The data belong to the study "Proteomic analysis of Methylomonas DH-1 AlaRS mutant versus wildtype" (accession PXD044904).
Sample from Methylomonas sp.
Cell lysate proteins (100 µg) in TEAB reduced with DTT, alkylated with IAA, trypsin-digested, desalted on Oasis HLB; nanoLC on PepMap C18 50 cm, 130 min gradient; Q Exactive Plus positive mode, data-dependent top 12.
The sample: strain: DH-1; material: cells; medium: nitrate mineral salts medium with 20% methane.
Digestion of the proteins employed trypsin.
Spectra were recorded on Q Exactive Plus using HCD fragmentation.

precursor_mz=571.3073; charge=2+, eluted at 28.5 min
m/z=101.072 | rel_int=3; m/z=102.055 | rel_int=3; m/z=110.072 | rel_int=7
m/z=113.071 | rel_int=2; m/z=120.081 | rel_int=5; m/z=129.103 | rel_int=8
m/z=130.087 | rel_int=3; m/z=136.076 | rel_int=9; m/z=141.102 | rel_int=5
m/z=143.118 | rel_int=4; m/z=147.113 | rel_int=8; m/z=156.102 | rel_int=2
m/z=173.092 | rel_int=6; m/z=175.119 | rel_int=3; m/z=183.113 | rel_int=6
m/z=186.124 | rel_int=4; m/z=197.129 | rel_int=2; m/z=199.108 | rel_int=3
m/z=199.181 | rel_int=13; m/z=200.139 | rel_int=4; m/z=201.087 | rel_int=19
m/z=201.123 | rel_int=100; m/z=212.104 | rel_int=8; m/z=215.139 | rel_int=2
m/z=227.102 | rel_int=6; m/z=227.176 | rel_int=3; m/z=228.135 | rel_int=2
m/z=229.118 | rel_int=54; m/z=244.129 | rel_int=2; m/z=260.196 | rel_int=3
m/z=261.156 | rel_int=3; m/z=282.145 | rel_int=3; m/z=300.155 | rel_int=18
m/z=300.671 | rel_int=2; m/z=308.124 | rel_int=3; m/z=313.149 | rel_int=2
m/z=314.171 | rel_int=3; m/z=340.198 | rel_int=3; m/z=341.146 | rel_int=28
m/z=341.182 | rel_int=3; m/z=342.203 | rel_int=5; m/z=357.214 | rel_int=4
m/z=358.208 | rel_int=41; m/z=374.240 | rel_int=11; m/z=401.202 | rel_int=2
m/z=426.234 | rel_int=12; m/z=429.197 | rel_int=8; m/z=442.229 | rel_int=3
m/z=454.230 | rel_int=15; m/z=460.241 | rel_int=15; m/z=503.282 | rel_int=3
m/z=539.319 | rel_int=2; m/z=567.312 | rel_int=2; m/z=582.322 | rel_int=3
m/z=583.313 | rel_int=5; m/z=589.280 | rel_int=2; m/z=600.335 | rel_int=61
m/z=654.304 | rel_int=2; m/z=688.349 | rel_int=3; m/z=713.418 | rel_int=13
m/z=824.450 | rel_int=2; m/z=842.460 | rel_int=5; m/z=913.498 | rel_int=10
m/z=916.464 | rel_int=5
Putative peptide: DLAEIPENIK, 99%
Molecular formula: C50H84N12O18 | Backbone bonds with an ion: 8 of 9
Interpreted peaks:
ion	m/z
Imm-E	102.055
y(1)-H2O	129.103
y(1)-NH3	130.087
y(1)	147.113
int. AE-CO	173.092
int. PE-CO	199.108
int. NI-CO	200.139
int. AE	201.087
a(2)	201.123
int. PE	227.102
int. NI	228.135
b(2)	229.118
y(2)	260.196
b(3)-H2O	282.145
b(3)	300.155
y(5)^2+	300.671
int. LAE	314.171
int. PEN	341.146
y(6)^2+	357.214
y(3)	374.240
a(4)	401.202
b(4)	429.197
int. IPEN	454.230
y(4)	503.282
y(5)-H2O	582.322
y(5)-NH3	583.313
y(5)	600.335
y(6)	713.418
y(7)-H2O	824.450
y(7)	842.460
y(8)	913.498
Probably mixed in: LLDIVEPTDK, charge 2, m/z 571.82; its peaks: b(2) 227.176, b(3) 342.203, y(4) 460.241, y(5) 589.280, y(6) 688.349, y(8) 916.464